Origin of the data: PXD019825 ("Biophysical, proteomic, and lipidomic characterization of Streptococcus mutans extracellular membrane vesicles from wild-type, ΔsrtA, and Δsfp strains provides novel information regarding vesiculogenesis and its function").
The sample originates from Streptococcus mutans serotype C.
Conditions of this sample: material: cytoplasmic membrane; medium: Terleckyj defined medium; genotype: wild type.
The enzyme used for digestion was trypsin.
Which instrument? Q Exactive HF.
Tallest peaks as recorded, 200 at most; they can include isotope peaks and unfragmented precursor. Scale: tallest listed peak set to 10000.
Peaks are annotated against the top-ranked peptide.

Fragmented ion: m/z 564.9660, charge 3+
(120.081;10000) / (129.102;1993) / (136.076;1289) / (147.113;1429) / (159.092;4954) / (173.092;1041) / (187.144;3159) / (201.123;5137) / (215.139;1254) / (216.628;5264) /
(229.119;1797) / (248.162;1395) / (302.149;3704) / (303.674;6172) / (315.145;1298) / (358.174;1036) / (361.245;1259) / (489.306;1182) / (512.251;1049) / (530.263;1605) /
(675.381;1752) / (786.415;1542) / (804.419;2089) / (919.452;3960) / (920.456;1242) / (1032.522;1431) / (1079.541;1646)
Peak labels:
120.081  immonium F
201.123  a2
159.092  immonium W
919.452  y7
187.144  internal-TI-28
804.419  y6
129.102  y1-18
229.119  b2
675.381  y5
530.263  b5-18
786.415  y6-18
1032.522  y8
147.113  y1
248.162  y2
315.145  internal-WQ
361.245  y3
215.139  internal-TI
920.456  y7 iso1
489.306  y4
173.092  internal-AT
358.174  b3-18
Putative IDs:
- EVFATILDEWQLTK (very strong, 99%)
Mass error: -0.5 ppm
Bonds covered: 9 of 13
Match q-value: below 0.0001
Species: Streptococcus mutans
Neutral mass: 1691.876 Da
Residues the ladder does not order: E1-V2, F3-I6